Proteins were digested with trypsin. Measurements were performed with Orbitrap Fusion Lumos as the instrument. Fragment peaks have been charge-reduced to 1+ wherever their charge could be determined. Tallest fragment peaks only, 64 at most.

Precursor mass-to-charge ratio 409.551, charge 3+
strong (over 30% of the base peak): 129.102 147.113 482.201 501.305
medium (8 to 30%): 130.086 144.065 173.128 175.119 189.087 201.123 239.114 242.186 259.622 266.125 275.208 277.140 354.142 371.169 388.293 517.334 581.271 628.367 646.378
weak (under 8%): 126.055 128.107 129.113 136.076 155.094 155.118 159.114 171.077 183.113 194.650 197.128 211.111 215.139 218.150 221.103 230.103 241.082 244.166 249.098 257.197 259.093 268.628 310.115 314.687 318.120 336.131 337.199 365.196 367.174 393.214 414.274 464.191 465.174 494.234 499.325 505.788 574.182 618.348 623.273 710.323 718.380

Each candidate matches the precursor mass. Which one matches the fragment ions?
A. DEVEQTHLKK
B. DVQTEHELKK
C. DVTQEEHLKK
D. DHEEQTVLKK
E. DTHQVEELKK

DTHQVEELKK (E).

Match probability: 99%
Fragment assignments:
* 147.113 = y1
* 275.208 = y2
* 388.293 = y3
* 194.650 = y3++
* 517.334 = y4
* 646.378 = y5
* 505.788 = y8++
* 354.142 = b3
* 482.201 = b4
* 581.271 = b5
* 129.102 = y1-H2O
* 130.086 = y1-NH3
* 257.197 = y2-H2O
* 499.325 = y4-H2O
* 628.367 = y5-H2O
* 314.687 = y5-H2O++
* 336.131 = b3-H2O
* 464.191 = b4-H2O
* 465.174 = b4-NH3
* 189.087 = a2
* 365.196 = int(HQV)
* 367.174 = int(THQ)
* 494.234 = int(HQVE)